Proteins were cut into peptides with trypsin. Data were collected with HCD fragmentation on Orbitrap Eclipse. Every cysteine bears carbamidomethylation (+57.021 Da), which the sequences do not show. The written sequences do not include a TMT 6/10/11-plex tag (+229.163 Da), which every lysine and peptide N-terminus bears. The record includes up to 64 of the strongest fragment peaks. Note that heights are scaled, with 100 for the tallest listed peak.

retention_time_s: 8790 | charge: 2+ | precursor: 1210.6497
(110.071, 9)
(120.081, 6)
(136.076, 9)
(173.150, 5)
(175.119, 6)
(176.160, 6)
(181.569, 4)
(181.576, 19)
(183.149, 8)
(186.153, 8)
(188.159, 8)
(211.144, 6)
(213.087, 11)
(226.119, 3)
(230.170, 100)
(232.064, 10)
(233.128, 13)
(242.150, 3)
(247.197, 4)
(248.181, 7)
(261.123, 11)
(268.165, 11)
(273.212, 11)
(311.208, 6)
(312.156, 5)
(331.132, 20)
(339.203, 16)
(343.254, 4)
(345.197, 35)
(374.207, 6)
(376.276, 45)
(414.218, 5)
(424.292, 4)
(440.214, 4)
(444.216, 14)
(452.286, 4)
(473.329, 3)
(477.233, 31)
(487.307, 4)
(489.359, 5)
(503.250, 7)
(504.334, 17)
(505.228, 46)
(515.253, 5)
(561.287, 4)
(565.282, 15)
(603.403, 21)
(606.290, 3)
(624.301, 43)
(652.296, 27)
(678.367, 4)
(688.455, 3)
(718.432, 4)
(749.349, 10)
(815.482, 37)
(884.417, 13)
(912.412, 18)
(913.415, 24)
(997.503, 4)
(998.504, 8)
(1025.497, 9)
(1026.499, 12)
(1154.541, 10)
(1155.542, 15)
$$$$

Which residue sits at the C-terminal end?
Lysine, K.

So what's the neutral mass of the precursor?
Applying (m/z − 1.00728) × 2 yields 2419.285 Da.

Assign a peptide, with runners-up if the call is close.
DCFPYLEPLGAIPDVQK [99%]

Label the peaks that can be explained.
120.081	F immonium
136.076	Y immonium
183.149	PL-CO internal
211.144	PL internal
213.087	PD internal
230.170	tag ion
233.128	PY-CO internal
242.150	LGA internal
261.123	PY internal
268.165	PLG internal
312.156	PDV internal
339.203	PLGA internal
345.197	b1
374.207	PYL internal
376.276	y1
440.214	PDVQ internal
452.286	PLGAI internal
477.233	a2
487.307	y2-NH3
503.250	PYLE internal
504.334	y2
505.228	b2
603.403	y3
624.301	a3
652.296	b3
718.432	y4
749.349	b4
815.482	y5
884.417	a5
912.412	b5
997.503	a6
1025.497	b6
1154.541	b7

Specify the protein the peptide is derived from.
Inactive phospholipase C-like protein 1 (Plcl1, Q3USB7), residues 950 to 966.

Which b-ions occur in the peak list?
b1, b2, b3, b4, b5, b6 and b7.